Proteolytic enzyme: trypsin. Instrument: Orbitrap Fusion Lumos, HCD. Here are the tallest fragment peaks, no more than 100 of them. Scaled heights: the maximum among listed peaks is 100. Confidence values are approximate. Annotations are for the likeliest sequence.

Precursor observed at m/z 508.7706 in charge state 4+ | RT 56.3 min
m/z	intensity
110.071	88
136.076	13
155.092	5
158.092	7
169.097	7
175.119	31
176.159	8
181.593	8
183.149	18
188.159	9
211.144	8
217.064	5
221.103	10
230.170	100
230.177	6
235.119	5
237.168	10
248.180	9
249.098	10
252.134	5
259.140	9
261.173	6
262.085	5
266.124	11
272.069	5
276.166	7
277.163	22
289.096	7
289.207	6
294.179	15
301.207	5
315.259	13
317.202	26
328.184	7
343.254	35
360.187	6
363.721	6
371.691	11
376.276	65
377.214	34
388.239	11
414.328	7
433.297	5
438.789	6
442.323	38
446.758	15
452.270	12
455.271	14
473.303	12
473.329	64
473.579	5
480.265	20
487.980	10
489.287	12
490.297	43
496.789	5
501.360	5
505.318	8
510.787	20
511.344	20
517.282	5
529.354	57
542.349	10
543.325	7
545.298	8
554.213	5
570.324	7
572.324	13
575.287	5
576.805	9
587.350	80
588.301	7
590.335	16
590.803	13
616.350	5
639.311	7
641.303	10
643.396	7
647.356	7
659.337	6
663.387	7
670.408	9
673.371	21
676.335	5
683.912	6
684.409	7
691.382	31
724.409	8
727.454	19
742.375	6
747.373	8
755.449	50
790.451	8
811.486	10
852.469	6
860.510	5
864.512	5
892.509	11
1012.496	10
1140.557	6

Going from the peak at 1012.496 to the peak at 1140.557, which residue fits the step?
The gap amounts to 128.061; the matching residue is glutamine (Q) at residue mass 128.059.

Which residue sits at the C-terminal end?
Arginine (R).

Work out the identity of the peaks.
175.119 [y1+] | 276.166 [y2+] | 377.214 [y3+] | 490.297 [y4+] | 587.350 [y5+] | 294.179 [y5++] | 724.409 [y6+] | 852.469 [y7+] | 1012.496 [y8+] | 1140.557 [y9+] | 639.311 [y10++] | 343.254 [b1+] | 442.323 [b2+] | 529.354 [b3+] | 755.449 [b5+] | 892.509 [b6+] | 446.758 [b6++] | 510.787 [b7++] | 590.803 [b8++] | 158.092 [y1-NH3+] | 259.140 [y2-NH3+] | 360.187 [y3-NH3+] | 570.324 [y5-NH3+] | 511.344 [b3-H2O+] | 315.259 [a1+] | 414.328 [a2+] | 501.360 [a3+] | 727.454 [a5+] | 864.512 [a6+] | 183.149 [int PL-CO] | 211.144 [int PL] | 235.119 [int HP] | 266.124 [int HQ] | 289.096 [int QC(+57.02)] | 554.213 [int HQC(+57.02)Q] | 110.071 [imm. H] | 230.170 [cleaved tag]

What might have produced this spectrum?
#1 (+229.16)-LVSPEHQC(+57.02)QHPLTTR, 99%
Looks chimeric with: (+229.16)-SATTTVM(+15.99)NPK(+229.16), 3+, precursor 508.62. Ions: 376.276 [y1+] | 388.239 [b2+] | 473.329 [y2+] | 489.287 [b3+] | 590.335 [b4+] | 691.382 [b5+] | 790.451 [b6+]